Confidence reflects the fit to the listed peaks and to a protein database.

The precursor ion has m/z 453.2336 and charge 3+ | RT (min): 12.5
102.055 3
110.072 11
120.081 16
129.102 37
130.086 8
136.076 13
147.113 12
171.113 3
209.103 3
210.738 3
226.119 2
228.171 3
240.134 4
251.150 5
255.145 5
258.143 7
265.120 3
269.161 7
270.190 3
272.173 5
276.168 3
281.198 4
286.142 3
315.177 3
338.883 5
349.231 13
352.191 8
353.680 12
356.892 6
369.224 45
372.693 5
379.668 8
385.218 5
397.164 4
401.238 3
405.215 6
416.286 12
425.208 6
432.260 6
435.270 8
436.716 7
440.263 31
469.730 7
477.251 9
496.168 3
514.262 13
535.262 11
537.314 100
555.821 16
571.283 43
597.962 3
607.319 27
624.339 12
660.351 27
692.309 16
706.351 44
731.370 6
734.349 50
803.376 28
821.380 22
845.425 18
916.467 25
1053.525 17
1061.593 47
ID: LREDGYSPAPPR (prob. 99%)
PTMs: none
Formula: C59H92N18O19
Monoisotopic mass: 1356.6786 Da
Error: +0.3 ppm
Matched intensity: 50%
Bond coverage: 8 of 11
From protein: Ubiquitin-like domain-containing protein (CHLRE_03g173600v5, A0A2K3DX87)
Organism: Chlamydomonas reinhardtii
Observed mass: 1356.679 Da
Residues the ladder does not order: L1-R2, E3-D4, P11-R12
Peak assignments: 102.055 (imm E) | 136.076 (imm Y) | 255.145 (y2-NH3+) | 269.161 (y5++) | 270.190 (b2+) | 272.173 (y2+) | 286.142 (b5++) | 369.224 (y3+) | 440.263 (y4+) | 514.262 (b4+) | 537.314 (y5+) | 571.283 (b5+) | 607.319 (y6-NH3+) | 624.339 (y6+) | 706.351 (a6+) | 734.349 (b6+) | 803.376 (b7-H2O+) | 821.380 (b7+)

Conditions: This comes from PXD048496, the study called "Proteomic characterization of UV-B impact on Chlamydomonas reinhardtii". Taxonomy: Chlamydomonas reinhardtii. Sample conditions: material: cells, membrane-enriched pellet; treatment: control (UV-B blocked); time: 16 h; medium: High Salt Medium. The protease used was trypsin. For these measurements the instrument was Q Exactive HF.